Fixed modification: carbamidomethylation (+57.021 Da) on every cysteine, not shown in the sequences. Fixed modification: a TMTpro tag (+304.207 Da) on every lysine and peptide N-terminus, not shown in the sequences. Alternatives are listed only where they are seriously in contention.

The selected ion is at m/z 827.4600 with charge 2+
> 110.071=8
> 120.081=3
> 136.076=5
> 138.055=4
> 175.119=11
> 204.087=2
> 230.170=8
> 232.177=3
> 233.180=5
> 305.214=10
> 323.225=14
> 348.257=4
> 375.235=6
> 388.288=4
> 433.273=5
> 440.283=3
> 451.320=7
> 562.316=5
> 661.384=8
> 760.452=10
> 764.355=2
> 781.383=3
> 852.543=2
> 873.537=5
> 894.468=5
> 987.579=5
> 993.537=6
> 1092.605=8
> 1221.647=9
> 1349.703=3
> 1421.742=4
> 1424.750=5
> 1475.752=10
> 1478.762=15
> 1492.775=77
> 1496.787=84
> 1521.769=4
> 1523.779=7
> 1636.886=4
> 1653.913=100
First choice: QEVVLNYESLR [high, 99%]
Precursor error: -0.2 ppm; Intensity explained: 42%; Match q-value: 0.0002; From protein: GRIP and coiled-coil domain-containing protein 2 (Gcc2, D3ZZL9); Location: 469-479; Organism: Rattus norvegicus; Measured neutral mass: 1652.905 Da; Order not fixed by the main ion series: Y7-E8, S9-L10
Fragment matches: imm. Y = 136.076; y1 = 175.119; whole tag = 305.214; y3 = 375.235; b1 = 433.273; b2 = 562.316; b3 = 661.384; b4 = 760.452; y6-17 = 764.355; y6 = 781.383; b5 = 873.537; y7 = 894.468; b6 = 987.579; y8 = 993.537; y9 = 1092.605; y10 = 1221.647; precursor = 1653.913

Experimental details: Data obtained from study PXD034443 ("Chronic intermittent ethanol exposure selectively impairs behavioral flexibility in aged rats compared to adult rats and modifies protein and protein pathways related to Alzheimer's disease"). The material is from Rattus norvegicus. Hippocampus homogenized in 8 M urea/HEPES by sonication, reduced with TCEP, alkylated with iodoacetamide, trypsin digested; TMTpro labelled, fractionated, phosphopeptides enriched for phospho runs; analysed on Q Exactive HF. Experimental condition: material: hippocampus; time: aged (70 weeks old at start); tmt mix: ethanol gavage and water gavage rats; fraction: 20. The peptides come from proteins digested with trypsin. Instrument = Q Exactive HF.